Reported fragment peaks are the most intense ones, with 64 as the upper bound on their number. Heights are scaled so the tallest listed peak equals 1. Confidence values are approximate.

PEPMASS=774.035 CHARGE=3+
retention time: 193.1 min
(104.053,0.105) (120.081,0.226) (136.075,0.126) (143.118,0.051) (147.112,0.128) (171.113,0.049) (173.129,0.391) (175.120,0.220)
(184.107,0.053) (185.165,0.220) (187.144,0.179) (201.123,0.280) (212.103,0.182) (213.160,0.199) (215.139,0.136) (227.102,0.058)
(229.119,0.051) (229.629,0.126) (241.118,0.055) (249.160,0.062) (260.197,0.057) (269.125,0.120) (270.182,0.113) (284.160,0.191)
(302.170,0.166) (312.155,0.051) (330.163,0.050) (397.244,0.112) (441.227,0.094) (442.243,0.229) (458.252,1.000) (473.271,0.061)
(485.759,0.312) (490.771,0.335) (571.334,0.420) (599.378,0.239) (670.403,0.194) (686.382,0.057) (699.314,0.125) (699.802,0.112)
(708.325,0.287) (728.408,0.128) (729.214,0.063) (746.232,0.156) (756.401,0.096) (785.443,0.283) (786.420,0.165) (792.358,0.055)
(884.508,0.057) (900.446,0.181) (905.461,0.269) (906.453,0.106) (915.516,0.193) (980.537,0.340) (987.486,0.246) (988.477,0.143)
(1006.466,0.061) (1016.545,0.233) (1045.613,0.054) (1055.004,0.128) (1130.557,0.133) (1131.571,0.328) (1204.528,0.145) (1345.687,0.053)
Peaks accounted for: 175.120 (y1 +R), 458.252 (y3 +PW), 229.629 (y3++), 571.334 (y4 +L), 670.403 (y5 +V), 785.443 (y6 +D), 900.446 (y7 +D), 987.486 (y8 +S), 1204.528 (y10 +GC(+57.02)), 708.325 (y12++ +PN), 213.160 (b2 +IV), 270.182 (b3 +G), 905.461 (b9), 441.227 (y3-NH3), 699.314 (y12-H2O++), 699.802 (y12-NH3++), 756.401 (b8-H2O), 185.165 (a2), 143.118 (internal GI-CO), 171.113 (internal GI), 184.107 (internal PN-CO), 212.103 (internal PN), 269.125 (internal PNG), 104.053 (imm. M), 136.075 (imm. Y)
First choice: IVGIGYNGMPNGC(+57.02)SDDVLPWR (very high)
Mods: carbamidomethylation on C13; Share of listed intensity explained: 46%; Protein match: Deoxycytidylate deaminase (DCTD, P32321); Position in protein: 48-68; Neutral mass: 2319.083 Da; Stretches of unproven order: I1-V2, I4-M9, P10-N11, G12-C13, P19-W20

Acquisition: Derived from Homo sapiens. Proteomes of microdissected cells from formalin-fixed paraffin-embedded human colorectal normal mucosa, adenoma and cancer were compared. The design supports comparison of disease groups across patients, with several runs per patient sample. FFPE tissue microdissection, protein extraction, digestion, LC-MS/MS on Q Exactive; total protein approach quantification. Digest: trypsin. The spectra were recorded with HCD fragmentation.